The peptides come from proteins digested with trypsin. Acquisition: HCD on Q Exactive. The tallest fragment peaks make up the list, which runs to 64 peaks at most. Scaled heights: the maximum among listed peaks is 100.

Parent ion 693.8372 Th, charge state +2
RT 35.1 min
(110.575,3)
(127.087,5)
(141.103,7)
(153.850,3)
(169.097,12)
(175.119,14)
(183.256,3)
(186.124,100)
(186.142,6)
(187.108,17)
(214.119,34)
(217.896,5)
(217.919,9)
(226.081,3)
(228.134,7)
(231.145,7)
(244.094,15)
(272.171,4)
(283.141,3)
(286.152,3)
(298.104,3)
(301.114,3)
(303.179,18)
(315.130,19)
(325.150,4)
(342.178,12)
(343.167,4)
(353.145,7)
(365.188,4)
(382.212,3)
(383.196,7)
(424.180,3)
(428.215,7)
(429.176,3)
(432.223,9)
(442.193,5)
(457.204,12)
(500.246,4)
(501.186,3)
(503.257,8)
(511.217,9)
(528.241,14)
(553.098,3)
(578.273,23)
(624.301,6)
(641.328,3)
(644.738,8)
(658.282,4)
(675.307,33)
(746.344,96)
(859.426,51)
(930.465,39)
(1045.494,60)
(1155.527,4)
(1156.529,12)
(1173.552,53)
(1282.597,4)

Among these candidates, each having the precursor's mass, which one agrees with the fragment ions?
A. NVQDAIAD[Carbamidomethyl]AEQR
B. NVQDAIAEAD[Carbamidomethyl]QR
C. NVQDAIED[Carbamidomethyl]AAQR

A fits best.

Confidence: fairly high
Fragment assignments:
| m/z | ion |
|---|---|
| 186.124 | a2 |
| 746.344 | y6 |
| 1045.494 | y9 |
| 1173.552 | y10 |
| 859.426 | y7 |
| 930.465 | y8 |
| 214.119 | b2 |
| 675.307 | y5 |
| 578.273 | y10-H2O 2+ |
| 315.130 | internal QDA |
| 303.179 | y2 |
| 244.094 | internal QD |
| 175.119 | y1 |
| 528.241 | b5 |
| 1156.529 | y10-NH3 |
| 457.204 | b4 |
| 342.178 | b3 |
| 432.223 | y3 |
| 511.217 | b5-NH3 |
| 503.257 | y4 |
| 428.215 | internal QDAI |
| 228.134 | internal VQ |
| 624.301 | b6-NH3 |
| 325.150 | b3-NH3 |
| 658.282 | y5-NH3 |
| 500.246 | a5 |
| 641.328 | b6 |
| 286.152 | y2-NH3 |